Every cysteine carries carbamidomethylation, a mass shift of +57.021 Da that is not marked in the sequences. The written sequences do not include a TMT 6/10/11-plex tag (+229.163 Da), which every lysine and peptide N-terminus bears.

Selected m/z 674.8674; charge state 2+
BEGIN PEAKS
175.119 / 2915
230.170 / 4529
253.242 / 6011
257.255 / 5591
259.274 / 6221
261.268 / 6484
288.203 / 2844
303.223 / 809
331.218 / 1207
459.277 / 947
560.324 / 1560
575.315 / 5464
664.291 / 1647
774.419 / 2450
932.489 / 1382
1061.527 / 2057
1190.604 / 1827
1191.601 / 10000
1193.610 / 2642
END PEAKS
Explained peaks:
y1 175.119
y2 288.203
y5 575.315
b1 331.218
b2 459.277
b3 560.324
b5 774.419
b7 932.489
b8 1061.527
a1 303.223
tag ion 230.170
Best candidate: TQTVDGTEIR - 99%
Theoretical neutral mass: 1347.7197 Da
Precursor mass error: +0.4 ppm
Bond coverage: 7 of 9
Protein match: Ciliogenesis-associated TTC17-interacting protein (MGAL_10B050850, A0A8B6ELN6)
Position in protein: 219-228
Taxon: Mytilus galloprovincialis
Observed mass: 1347.720 Da

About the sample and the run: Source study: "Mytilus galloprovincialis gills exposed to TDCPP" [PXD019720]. Sampled organism(s): Mytilus galloprovincialis. Conditions of this sample: run type: fraction series; material: gills; mixed conditions: control, solvent control (acetone) and TDCPP 10 µg/L at 7 and 28 days; extract: high pH reversed-phase peptide fraction; fraction: fraction 1. The protease used was trypsin. Source instrument: LTQ Orbitrap Elite.